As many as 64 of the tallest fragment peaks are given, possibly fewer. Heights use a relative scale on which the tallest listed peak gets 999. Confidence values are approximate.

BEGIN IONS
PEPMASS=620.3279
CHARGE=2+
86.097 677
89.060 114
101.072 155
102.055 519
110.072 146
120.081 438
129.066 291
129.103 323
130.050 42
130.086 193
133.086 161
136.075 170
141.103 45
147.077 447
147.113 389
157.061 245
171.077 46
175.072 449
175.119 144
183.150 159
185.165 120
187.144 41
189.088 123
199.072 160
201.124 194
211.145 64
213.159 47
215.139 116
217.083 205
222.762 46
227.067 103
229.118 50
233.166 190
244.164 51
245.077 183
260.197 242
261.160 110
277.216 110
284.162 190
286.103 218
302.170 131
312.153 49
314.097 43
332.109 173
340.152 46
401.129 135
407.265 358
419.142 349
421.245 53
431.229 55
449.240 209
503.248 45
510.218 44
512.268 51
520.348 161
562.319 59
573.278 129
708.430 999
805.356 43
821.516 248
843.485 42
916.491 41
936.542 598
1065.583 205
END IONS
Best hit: SSEDISTLFIK, probability 0.99
PTMs: none | Molecular formula: C55H90N12O20 | Theoretical neutral mass: 1238.6394 Da | Precursor error: +1.5 ppm | Explained intensity: 79% | Bonds covered: 8 of 10 | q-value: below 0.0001 | Protein: MTHFR SAM-binding regulatory domain-containing protein (BJF96_g5982, A0A366NYS4) | Protein positions: 456-466 | Protein's organism: Verticillium dahliae | Neutral mass: 1238.641 Da
Labelled peaks:
y6+ 708.43
Imm-L/I 86.10
y8+ 936.54
Imm-E 102.06
b2+ 175.07
a2+ 147.08
Imm-F 120.08
y1+ 147.11
y3+ 407.27
b4+ 419.14
y1-H2O+ 129.10
y7+ 821.52
b2-H2O+ 157.06
y2+ 260.20
b3-H2O+ 286.10
int STLF 449.24
y9+ 1065.58
int SE 217.08
int IS 201.12
y1-NH3+ 130.09
int IST-H2O 284.16
int LF-CO 233.17
int ED 245.08
int SED 332.11
y4+ 520.35
int SE-H2O 199.07
b4-H2O+ 401.13
int IST 302.17
int ST 189.09
int TL 215.14
int LF 261.16
int ED-H2O 227.07
int DI 229.12
int ST-H2O 171.08
int SED-H2O 314.10
int TL-CO 187.14

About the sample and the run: The material is from Verticillium dahliae JR2. The sample: strain: JR2; material: mycelium; medium: potato dextrose medium; time: 72 h growth; extract: GFP-Trap affinity pull-down. The protease used was trypsin. Spectra were acquired on Q Exactive HF. The software merged each recognised isotope cluster into one peak at charge 1.